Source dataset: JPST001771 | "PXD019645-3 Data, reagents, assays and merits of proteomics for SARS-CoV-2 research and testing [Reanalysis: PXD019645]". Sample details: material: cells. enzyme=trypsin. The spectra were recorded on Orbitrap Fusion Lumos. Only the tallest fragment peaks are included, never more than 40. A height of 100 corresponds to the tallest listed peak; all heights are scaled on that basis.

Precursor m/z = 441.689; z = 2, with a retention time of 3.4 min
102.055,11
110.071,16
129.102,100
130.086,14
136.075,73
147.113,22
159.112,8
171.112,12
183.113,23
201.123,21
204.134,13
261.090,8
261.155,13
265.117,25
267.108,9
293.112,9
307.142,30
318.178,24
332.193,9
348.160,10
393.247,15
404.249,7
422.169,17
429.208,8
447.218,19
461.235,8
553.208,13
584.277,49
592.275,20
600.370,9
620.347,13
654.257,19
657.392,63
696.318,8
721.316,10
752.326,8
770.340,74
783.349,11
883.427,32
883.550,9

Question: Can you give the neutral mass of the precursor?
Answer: Evaluating 2 × (m/z − 1.00728) gives 881.363 Da.

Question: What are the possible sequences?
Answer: EVTMDC[Carbamidomethyl]K - 99%

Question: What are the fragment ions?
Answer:
y1+ +K: 147.113
y2+ +C[Carbamidomethyl]: 307.142
y3+ +D: 422.169
y4+ +M: 553.208
y5+ +T: 654.257
y1-H2O+: 129.102
y1-NH3+: 130.086
a1+: 102.055
a2+: 201.123

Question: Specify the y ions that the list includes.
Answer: y1, y2, y3, y4 and y5.

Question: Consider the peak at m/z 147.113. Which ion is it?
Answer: The identity of the m/z 147.113 peak is y1+: the last residue (K), charge 1+.

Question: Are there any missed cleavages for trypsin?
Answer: Missed cleavages: none.